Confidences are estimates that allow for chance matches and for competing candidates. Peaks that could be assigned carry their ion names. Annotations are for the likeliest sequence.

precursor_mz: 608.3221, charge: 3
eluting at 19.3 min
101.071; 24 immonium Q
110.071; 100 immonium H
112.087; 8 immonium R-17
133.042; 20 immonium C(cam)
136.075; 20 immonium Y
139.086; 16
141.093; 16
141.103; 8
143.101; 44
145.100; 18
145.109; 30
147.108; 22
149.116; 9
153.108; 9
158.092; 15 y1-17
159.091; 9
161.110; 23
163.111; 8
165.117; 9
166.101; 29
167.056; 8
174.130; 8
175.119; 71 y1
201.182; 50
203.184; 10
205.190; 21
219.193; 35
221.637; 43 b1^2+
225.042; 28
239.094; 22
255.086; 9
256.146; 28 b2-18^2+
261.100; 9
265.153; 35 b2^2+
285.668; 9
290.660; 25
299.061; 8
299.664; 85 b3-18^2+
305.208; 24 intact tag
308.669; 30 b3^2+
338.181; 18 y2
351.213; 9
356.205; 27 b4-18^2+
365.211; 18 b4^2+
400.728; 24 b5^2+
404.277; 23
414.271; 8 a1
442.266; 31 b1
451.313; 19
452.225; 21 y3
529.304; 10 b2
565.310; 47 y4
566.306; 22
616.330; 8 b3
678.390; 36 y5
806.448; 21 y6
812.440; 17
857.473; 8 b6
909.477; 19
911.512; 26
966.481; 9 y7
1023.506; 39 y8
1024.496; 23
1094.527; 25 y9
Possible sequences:
1) [+304.2054]-HSSLAGC[+57.0215]QIINYR: confident, 99%
Modified residues: an iTRAQ 8-plex tag on the N-terminus and carbamidomethylation on C7
Elemental formula: C71[13C]7H127N24[15N]O23S
Matched intensity: 57%
Bond coverage: 12 of 12
Order taken from the database: none

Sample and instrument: Digestion was done with trypsin. For these measurements the instrument was Q Exactive.